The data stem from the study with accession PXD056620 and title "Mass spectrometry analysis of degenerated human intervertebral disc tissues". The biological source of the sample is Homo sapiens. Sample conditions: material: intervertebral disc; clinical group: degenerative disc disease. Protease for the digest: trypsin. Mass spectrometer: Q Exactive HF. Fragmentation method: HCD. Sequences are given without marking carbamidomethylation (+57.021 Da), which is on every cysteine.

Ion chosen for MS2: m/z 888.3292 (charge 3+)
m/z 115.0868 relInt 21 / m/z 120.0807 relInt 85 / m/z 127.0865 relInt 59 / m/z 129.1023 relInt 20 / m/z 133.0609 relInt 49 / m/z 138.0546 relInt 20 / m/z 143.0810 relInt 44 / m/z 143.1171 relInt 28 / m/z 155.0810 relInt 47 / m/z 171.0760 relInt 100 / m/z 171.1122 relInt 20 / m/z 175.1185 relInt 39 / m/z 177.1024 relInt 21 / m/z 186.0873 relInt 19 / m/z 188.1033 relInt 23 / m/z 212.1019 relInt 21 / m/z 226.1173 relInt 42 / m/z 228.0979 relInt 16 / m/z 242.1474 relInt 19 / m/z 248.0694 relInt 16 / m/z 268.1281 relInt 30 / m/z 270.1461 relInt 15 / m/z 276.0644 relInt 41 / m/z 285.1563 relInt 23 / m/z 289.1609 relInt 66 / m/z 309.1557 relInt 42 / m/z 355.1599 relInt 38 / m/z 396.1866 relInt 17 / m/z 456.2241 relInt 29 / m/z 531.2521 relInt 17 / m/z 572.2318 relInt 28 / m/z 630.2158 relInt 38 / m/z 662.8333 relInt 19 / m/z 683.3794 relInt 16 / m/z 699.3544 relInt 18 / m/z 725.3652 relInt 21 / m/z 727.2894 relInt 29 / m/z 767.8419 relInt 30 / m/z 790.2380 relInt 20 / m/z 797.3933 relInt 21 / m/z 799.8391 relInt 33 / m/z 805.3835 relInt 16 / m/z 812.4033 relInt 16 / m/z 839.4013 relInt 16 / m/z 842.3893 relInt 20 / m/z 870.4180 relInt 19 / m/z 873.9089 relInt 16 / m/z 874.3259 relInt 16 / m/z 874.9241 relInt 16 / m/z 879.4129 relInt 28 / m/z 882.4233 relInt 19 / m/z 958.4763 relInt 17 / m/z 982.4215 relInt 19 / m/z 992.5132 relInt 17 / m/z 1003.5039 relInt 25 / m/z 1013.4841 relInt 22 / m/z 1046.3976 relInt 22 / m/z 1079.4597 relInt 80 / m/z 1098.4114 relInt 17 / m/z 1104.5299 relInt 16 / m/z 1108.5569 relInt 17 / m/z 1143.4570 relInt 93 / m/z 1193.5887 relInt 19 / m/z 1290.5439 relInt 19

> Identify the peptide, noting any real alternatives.
DCPQECDCPPNFPTAM[+15.9949]YCDNR, probability 99%

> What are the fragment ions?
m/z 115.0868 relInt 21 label ? / m/z 120.0807 relInt 85 label imm. F / m/z 127.0865 relInt 59 label ? / m/z 129.1023 relInt 20 label ? / m/z 133.0609 relInt 49 label ? / m/z 138.0546 relInt 20 label ? / m/z 143.0810 relInt 44 label ? / m/z 143.1171 relInt 28 label ? / m/z 155.0810 relInt 47 label ? / m/z 171.0760 relInt 100 label ? / m/z 171.1122 relInt 20 label ? / m/z 175.1185 relInt 39 label y1 / m/z 177.1024 relInt 21 label ? / m/z 186.0873 relInt 19 label ? / m/z 188.1033 relInt 23 label ? / m/z 212.1019 relInt 21 label ? / m/z 226.1173 relInt 42 label ? / m/z 228.0979 relInt 16 label ? / m/z 242.1474 relInt 19 label ? / m/z 248.0694 relInt 16 label a2 / m/z 268.1281 relInt 30 label ? / m/z 270.1461 relInt 15 label PTA internal / m/z 276.0644 relInt 41 label b2 / m/z 285.1563 relInt 23 label ? / m/z 289.1609 relInt 66 label y2 / m/z 309.1557 relInt 42 label PPN internal / m/z 355.1599 relInt 38 label PQE internal / m/z 396.1866 relInt 17 label ? / m/z 456.2241 relInt 29 label PPNF internal / m/z 531.2521 relInt 17 label ? / m/z 572.2318 relInt 28 label y9²⁺ / m/z 630.2158 relInt 38 label b5 / m/z 662.8333 relInt 19 label ? / m/z 683.3794 relInt 16 label ? / m/z 699.3544 relInt 18 label ? / m/z 725.3652 relInt 21 label ? / m/z 727.2894 relInt 29 label y5 / m/z 767.8419 relInt 30 label y13-CH4SO²⁺ / m/z 790.2380 relInt 20 label b6 / m/z 797.3933 relInt 21 label ? / m/z 799.8391 relInt 33 label y13²⁺ / m/z 805.3835 relInt 16 label ? / m/z 812.4033 relInt 16 label ? / m/z 839.4013 relInt 16 label ? / m/z 842.3893 relInt 20 label ? / m/z 870.4180 relInt 19 label ? / m/z 873.9089 relInt 16 label ? / m/z 874.3259 relInt 16 label y6 / m/z 874.9241 relInt 16 label ? / m/z 879.4129 relInt 28 label ? / m/z 882.4233 relInt 19 label ? / m/z 958.4763 relInt 17 label ? / m/z 982.4215 relInt 19 label ? / m/z 992.5132 relInt 17 label ? / m/z 1003.5039 relInt 25 label ? / m/z 1013.4841 relInt 22 label ? / m/z 1046.3976 relInt 22 label y8 / m/z 1079.4597 relInt 80 label y9-CH4SO / m/z 1098.4114 relInt 17 label ? / m/z 1104.5299 relInt 16 label ? / m/z 1108.5569 relInt 17 label ? / m/z 1143.4570 relInt 93 label y9 / m/z 1193.5887 relInt 19 label ? / m/z 1290.5439 relInt 19 label y10

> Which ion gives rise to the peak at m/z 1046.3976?
The signal at m/z 1046.3976 corresponds to y8, namely the last 8 residues (TAMYCDNR), charge 1+.

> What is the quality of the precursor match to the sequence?
+0.2 ppm, based on a calculated m/z of 888.3290.

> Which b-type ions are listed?
b2, b5 and b6.